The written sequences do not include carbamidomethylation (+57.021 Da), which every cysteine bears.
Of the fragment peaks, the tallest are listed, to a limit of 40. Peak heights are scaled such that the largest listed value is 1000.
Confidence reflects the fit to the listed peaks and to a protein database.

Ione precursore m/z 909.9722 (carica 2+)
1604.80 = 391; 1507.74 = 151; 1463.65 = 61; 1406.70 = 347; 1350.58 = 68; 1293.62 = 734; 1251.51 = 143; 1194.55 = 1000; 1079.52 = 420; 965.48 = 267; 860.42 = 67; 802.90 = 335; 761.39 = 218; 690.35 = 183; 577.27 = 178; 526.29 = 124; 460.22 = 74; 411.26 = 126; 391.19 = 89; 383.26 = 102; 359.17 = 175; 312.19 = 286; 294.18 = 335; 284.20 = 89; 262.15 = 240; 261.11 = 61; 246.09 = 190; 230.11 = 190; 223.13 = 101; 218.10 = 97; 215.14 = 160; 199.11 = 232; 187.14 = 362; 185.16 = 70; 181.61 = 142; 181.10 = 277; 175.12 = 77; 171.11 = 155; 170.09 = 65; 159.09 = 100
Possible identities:
1) TIPTLVDNGFALWESR	75%
2) TIPTLVDNGFAIWESR	25%
These differ only by I and L, which have the same mass.
Identified fragments (top candidate): 159.09 immonium W, 171.11 int PT-CO, 175.12 y1+, 181.10 int PT-H2O, 187.14 a2+, 199.11 int PT, 215.14 b2+, 262.15 y2+, 284.20 a3+, 294.18 b3-H2O+, 312.19 b3+, 391.19 y3+, 411.26 int PTLV, 526.29 int PTLVD, 577.27 y4+, 690.35 y5+, 761.39 y6+, 802.90 y14++, 965.48 y8+, 1079.52 y9+, 1194.55 y10+, 1293.62 y11+, 1406.70 y12+, 1507.74 y13+, 1604.80 y14+

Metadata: Sample organism: Drosophila melanogaster. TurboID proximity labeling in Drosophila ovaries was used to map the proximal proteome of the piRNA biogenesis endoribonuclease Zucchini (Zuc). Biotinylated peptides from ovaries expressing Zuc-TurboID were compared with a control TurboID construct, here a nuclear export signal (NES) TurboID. Sample details: material: ovary; extract: streptavidin-enriched biotinylated peptides. The peptides come from proteins digested with trypsin. The peptide ions were fragmented by HCD; the mass spectrometer was Orbitrap Eclipse.